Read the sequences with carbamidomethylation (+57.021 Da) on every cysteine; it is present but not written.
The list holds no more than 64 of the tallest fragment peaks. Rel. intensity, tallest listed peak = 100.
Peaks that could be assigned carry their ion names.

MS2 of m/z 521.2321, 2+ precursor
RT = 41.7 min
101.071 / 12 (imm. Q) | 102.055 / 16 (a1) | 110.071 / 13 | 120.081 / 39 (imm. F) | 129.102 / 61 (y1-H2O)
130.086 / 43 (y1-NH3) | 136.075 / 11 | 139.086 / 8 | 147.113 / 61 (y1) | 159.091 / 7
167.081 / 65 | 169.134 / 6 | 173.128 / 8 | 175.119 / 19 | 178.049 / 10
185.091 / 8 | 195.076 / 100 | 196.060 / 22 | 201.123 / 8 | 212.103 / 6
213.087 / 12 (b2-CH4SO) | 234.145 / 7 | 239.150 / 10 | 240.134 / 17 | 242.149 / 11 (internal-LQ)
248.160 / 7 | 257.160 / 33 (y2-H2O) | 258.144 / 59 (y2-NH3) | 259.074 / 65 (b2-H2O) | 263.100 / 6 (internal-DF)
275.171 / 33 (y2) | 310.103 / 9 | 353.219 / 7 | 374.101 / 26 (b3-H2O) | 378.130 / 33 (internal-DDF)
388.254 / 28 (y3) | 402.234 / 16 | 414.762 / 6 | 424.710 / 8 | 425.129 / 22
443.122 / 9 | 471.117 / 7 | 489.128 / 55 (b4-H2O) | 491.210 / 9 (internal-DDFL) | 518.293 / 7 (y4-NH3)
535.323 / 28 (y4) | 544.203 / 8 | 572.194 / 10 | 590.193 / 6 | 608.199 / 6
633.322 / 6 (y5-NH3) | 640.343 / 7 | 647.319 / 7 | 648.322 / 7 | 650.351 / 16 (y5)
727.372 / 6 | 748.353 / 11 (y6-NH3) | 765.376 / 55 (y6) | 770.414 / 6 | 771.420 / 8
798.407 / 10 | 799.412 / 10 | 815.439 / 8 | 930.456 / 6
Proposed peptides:
* EM[Oxidation]DDFLQK (very high)
Chemical formula: C44H68N10O17S
Monoisotopic mass: 1040.4485 Da
Precursor error: +1.1 ppm
Cleavages seen: 6 of 7
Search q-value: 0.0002
From protein: Phosphomannomutase 2 (PMM2, O15305)
Protein positions: 27-34
Protein's organism: Homo sapiens
Order not fixed by the main ion series: E1-M2
Probable second peptide in the scan: RPISADSAIMNPASK (3+, m/z 519.94): 234.145 (y2) | 402.234 (y4) | 640.343 (b6) | 647.319 (y6) | 727.372 (b7) | 798.407 (b8)

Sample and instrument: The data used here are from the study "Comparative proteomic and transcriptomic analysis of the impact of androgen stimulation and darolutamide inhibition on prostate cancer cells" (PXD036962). The biological source of the sample is Homo sapiens. Peptides were produced with trypsin as the protease. Instrument and fragmentation method: Q Exactive Plus, HCD.